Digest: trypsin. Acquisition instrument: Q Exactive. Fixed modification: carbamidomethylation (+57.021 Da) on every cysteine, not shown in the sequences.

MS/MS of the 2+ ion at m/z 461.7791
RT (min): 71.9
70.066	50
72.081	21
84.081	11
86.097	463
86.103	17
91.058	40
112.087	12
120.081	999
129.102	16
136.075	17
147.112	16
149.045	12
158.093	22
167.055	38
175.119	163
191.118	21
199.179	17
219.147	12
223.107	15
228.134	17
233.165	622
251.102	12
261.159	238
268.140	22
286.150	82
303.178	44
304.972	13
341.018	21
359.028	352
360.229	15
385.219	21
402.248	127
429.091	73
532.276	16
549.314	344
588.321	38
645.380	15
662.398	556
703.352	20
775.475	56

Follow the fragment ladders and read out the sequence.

At charge 2+, a precursor m/z of 461.7791 gives a neutral mass of 921.544 Da.

Take water plus a proton (19.018) as the start and read the y series from the C-terminus:
y1 175.119: +156.101 = R
y2 303.178: +128.059 = Q
y3 402.248: +99.070 = V
y4 549.314: +147.066 = F
y5 662.398: +113.084 = L/I
y6 775.475: +113.077 = L/I
Taking the last y ion from MH+ leaves 147.08 = F

The match is FLLFVQR (calculated mass 921.544 Da). Caveat: nothing in these steps tells L from I.

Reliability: very high
Annotated peaks:
72.081	immonium V
86.097	immonium L/I
112.087	immonium R-NH3
120.081	immonium F
158.093	y1-NH3
175.119	y1
228.134	int VQ
233.165	a2
261.159	b2
286.150	y2-NH3
303.178	y2
360.229	int LFV
385.219	y3-NH3
402.248	y3
549.314	y4
662.398	y5
775.475	y6